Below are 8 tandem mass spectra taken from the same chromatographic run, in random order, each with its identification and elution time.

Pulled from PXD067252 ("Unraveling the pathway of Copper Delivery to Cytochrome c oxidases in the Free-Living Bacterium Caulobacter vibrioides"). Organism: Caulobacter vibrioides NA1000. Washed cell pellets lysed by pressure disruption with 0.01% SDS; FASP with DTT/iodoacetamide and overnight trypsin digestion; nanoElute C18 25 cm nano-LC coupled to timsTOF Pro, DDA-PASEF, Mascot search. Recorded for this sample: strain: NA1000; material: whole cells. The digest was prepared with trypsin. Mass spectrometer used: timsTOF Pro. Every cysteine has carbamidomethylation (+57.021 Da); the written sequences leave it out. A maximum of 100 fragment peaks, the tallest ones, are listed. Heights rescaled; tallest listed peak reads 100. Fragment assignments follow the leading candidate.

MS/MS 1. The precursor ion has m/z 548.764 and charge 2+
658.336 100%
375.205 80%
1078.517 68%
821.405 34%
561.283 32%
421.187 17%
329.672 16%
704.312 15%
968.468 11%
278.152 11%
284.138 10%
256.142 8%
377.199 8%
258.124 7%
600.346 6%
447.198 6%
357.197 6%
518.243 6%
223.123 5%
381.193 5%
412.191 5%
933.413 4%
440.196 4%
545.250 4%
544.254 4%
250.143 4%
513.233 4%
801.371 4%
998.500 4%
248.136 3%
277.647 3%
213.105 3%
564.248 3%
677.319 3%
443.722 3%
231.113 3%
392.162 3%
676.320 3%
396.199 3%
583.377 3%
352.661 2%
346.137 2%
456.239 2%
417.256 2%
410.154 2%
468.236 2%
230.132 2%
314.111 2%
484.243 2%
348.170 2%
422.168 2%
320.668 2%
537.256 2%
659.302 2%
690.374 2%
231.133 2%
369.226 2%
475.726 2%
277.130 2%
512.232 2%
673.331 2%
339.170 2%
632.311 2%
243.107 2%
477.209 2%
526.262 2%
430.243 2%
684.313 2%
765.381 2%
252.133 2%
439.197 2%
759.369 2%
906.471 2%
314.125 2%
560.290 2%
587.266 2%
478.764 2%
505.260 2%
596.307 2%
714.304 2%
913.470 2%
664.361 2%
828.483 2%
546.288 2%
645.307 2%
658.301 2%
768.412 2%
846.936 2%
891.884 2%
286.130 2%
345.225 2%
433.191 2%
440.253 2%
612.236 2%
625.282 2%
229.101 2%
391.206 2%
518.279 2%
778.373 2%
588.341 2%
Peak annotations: 229.101 (int PM) | 248.136 (a2) | 256.142 (int PW-CO) | 258.124 (b2-H2O) | 278.152 (y2) | 284.138 (int PW) | 329.672 (y5++) | 357.197 (y3-H2O) | 375.205 (y3) | 381.193 (int PWP) | 421.187 (b3-H2O) | 422.168 (b3-NH3) | 439.197 (b3) | 447.198 (int YPW) | 512.232 (int PWPM) | 518.243 (b4-H2O) | 544.254 (y4-NH3) | 561.283 (y4) | 658.336 (y5) | 704.312 (b5-H2O) | 801.371 (b6-H2O) | 821.405 (y6) | 968.468 (y7)
Best candidate: QFYPWPMK
Confidence: firm
RT (min): 40.6

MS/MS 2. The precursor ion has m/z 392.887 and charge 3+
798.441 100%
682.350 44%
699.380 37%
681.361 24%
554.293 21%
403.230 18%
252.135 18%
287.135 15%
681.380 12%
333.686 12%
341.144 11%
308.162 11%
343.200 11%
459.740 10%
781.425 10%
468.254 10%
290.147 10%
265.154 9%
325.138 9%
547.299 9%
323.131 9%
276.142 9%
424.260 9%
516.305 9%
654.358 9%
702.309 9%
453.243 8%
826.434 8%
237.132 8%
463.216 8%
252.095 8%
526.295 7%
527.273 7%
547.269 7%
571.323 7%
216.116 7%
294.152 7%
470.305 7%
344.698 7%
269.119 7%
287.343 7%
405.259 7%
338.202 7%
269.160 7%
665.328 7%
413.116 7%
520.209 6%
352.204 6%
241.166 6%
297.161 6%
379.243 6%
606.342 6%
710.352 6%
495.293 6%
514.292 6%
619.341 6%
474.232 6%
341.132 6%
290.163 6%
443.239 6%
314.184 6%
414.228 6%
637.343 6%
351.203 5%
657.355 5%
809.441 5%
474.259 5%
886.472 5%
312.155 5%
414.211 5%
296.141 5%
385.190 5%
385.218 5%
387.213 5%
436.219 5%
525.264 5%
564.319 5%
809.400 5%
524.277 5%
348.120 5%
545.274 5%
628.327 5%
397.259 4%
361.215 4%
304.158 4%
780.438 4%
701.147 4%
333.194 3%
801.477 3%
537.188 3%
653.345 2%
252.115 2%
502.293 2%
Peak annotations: 287.135 (y2-NH3) | 294.152 (int GHV) | 304.158 (y2) | 385.218 (y3-H2O) | 387.213 (precursor-NH3+++) | 403.230 (y3) | 459.740 (y8-NH3++) | 468.254 (y8++) | 502.293 (y4) | 554.293 (y5-NH3) | 571.323 (y5) | 606.342 (b6) | 657.355 (b7-H2O) | 681.361 (y6-H2O) | 682.350 (y6-NH3) | 699.380 (y6) | 780.438 (y7-H2O) | 781.425 (y7-NH3) | 798.441 (y7)
Best candidate: ALGHVQS(-h2o)VVER
Confidence: good
RT (min): 21.4

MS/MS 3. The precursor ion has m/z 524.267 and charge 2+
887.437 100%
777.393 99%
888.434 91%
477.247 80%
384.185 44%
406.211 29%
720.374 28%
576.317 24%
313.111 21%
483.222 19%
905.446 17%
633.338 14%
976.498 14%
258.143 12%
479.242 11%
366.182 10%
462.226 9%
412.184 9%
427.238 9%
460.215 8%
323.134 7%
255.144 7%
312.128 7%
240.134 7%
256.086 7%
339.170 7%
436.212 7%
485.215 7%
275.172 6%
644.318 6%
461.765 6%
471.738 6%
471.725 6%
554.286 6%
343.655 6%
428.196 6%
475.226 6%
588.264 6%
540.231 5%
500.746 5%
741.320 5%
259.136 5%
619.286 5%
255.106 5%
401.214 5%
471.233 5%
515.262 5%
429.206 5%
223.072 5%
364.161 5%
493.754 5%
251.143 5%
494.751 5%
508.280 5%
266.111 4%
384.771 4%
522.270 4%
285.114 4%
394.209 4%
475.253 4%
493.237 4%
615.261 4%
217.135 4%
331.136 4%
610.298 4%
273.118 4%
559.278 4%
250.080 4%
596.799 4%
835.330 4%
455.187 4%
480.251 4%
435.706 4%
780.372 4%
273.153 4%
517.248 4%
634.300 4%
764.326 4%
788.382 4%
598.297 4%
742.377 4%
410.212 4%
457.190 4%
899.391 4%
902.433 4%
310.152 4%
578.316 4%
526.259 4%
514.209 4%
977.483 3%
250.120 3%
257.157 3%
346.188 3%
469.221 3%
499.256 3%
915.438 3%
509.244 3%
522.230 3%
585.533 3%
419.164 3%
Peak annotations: 255.106 (int QGS-H2O) | 258.143 (y2-NH3) | 273.118 (int QGS) | 275.172 (y2) | 310.152 (b4-H2O) | 406.211 (y3) | 455.187 (b6-NH3) | 460.215 (y4-NH3) | 477.247 (y4) | 515.262 (precursor-H2O++) | 576.317 (y5) | 633.338 (y6) | 720.374 (y7) | 777.393 (y8) | 887.437 (y9-H2O) | 888.434 (y9-NH3) | 905.446 (y9) | 976.498 (y10)
Best candidate: AAQGSGVAMQK
Confidence: firm
RT (min): 14.1

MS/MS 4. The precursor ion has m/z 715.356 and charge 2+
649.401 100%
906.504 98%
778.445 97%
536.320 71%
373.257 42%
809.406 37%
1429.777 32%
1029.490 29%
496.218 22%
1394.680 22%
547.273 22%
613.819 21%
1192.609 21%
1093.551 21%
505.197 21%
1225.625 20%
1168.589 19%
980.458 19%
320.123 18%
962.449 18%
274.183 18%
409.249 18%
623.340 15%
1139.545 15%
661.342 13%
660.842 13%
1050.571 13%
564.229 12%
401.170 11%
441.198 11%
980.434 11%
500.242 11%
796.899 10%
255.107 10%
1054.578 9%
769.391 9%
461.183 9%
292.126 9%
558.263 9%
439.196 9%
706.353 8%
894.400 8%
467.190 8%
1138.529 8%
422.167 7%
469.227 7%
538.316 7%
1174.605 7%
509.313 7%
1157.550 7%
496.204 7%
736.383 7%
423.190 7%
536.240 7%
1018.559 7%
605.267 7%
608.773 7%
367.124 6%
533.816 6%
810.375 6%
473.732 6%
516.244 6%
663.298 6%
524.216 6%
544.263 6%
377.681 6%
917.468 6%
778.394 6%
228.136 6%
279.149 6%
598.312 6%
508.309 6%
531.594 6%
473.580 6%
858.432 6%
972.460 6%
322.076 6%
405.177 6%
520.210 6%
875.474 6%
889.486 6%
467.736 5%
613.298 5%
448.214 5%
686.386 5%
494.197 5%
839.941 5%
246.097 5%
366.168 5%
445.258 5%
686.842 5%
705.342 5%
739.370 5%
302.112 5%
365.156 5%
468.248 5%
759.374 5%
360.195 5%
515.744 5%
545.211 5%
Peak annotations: 274.183 (y2) | 320.123 (int FGN(deam)) | 373.257 (y3) | 405.177 (int FQE) | 467.190 (int FGN(deam)F) | 496.218 (a5) | 524.216 (b5) | 536.320 (y4) | 649.401 (y5) | 686.842 (y11++) | 706.353 (precursor-H2O++) | 778.445 (y6) | 889.486 (y7-NH3) | 894.400 (b8) | 906.504 (y7) | 1138.529 (b10-H2O) | 1168.589 (y9) | 1225.625 (y10)
Best candidate: GFGN(deam)FQELYVVR
Confidence: good
RT (min): 42.2

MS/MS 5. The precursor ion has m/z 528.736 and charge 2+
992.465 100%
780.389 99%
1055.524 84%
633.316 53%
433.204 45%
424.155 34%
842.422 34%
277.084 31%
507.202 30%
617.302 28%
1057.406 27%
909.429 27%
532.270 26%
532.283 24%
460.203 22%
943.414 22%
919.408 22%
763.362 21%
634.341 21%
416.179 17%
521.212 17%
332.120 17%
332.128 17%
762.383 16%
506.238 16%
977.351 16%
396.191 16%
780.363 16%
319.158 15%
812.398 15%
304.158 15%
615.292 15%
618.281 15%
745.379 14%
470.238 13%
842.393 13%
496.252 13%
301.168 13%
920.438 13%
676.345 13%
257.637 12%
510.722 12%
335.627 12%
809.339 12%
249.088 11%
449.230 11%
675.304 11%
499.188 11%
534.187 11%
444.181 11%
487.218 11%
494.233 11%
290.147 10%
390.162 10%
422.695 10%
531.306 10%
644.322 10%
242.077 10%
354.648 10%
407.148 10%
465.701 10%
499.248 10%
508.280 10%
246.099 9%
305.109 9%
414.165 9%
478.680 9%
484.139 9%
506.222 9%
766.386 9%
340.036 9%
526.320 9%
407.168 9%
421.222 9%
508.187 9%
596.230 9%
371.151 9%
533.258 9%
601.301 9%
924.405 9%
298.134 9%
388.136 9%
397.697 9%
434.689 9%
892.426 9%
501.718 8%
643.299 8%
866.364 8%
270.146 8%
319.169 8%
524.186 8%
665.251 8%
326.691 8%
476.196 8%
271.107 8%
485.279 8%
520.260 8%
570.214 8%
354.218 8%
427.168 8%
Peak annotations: 249.088 (a2) | 277.084 (b2) | 319.158 (y3) | 416.179 (y4-NH3) | 424.155 (b3) | 433.204 (y4) | 532.270 (y5) | 633.316 (y6) | 762.383 (y7-H2O) | 763.362 (y7-NH3) | 780.389 (y7) | 909.429 (y8)
Best candidate: M(ox)EFTVNN(deam)GK
Confidence: good
RT (min): 20.3

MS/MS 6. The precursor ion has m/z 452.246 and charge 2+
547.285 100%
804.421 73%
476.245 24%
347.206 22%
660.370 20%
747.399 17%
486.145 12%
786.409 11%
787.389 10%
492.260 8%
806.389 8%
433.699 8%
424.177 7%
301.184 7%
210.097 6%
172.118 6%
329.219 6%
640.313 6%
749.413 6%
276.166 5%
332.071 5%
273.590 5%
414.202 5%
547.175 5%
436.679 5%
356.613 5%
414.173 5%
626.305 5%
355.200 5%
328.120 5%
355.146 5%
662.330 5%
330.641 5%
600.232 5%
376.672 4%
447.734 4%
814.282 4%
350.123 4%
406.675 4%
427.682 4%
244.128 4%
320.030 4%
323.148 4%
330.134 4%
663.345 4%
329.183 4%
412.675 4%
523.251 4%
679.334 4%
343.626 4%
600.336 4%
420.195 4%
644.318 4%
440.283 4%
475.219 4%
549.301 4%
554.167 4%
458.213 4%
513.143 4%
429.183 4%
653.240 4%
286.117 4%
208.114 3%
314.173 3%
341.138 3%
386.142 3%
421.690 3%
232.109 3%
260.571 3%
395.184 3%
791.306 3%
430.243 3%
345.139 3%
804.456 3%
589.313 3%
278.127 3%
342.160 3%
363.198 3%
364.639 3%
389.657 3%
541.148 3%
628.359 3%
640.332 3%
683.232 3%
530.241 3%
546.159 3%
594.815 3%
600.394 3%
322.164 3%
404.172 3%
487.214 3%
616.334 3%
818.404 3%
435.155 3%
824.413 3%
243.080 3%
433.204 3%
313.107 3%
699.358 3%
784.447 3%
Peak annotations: 244.128 (b3) | 276.166 (y2) | 314.173 (int IAE) | 329.183 (int GSIA) | 347.206 (y3) | 476.245 (y4) | 547.285 (y5) | 660.370 (y6) | 747.399 (y7) | 786.409 (y8-H2O) | 787.389 (y8-NH3) | 804.421 (y8)
Best candidate: VGSIAEATR
Confidence: firm
RT (min): 25.5

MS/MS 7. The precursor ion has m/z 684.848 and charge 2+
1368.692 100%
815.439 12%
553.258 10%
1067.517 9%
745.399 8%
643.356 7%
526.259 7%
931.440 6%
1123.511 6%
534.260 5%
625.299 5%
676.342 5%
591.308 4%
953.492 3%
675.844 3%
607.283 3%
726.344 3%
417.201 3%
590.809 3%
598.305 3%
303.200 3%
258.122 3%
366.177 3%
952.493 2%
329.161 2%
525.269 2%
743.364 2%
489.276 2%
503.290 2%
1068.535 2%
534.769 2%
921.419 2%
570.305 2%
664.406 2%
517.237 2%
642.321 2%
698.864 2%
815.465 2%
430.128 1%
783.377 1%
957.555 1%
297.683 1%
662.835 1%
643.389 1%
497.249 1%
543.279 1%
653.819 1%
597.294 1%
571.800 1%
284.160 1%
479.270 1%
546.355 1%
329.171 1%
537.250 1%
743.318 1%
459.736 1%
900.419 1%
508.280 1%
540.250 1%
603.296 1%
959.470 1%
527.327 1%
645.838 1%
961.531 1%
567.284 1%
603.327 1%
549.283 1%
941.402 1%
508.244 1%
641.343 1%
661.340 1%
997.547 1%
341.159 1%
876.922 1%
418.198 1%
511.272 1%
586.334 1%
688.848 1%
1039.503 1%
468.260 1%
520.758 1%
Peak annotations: 284.160 (b3-H2O) | 303.200 (y3) | 341.159 (int GPW) | 366.177 (int IDH) | 417.201 (b4) | 489.276 (y4) | 525.269 (y10-H2O++) | 534.260 (y10++) | 553.258 (b11-H2O++) | 586.334 (y5) | 590.809 (y11++) | 597.294 (a6) | 607.283 (b6-H2O) | 625.299 (b6) | 641.343 (y12++) | 643.356 (y6) | 675.844 (precursor-H2O++) | 676.342 (precursor-NH3++) | 726.344 (b7) | 783.377 (b8) | 815.439 (y8) | 952.493 (y9) | 1067.517 (y10) | 1123.511 (b11) | 1368.692 (precursor)
Best candidate: STIDHATGPWGVK
Confidence: firm
RT (min): 34.8

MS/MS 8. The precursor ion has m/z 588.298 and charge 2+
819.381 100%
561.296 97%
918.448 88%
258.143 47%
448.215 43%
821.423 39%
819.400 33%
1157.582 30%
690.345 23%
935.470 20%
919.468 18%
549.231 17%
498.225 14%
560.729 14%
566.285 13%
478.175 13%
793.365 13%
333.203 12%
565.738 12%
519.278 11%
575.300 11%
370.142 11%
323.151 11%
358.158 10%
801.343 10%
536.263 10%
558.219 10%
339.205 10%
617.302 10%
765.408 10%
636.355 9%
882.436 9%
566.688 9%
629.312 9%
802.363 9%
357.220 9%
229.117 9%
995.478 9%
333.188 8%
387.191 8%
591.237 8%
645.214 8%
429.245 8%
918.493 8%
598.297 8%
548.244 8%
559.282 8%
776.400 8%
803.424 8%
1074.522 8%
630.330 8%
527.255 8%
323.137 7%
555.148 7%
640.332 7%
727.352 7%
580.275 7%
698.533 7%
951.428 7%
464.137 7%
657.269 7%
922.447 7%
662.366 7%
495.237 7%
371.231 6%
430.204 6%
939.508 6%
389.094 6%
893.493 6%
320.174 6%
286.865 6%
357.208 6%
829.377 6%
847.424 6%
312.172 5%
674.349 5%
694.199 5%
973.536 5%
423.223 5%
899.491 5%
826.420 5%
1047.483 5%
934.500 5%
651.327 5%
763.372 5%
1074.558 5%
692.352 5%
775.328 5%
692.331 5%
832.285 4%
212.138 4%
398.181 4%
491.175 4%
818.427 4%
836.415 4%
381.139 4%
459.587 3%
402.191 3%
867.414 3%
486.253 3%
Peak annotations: 258.143 (b3) | 333.188 (y3) | 339.205 (b4-H2O) | 357.208 (b4) | 358.158 (int VEQ(deam)) | 430.204 (y4-H2O) | 448.215 (y4) | 486.253 (b5) | 561.296 (y5) | 690.345 (y6) | 802.363 (y7-NH3) | 819.381 (y7) | 918.448 (y8)
Best candidate: TGVVEQ(deam)IDGTR
Confidence: firm
RT (min): 26.7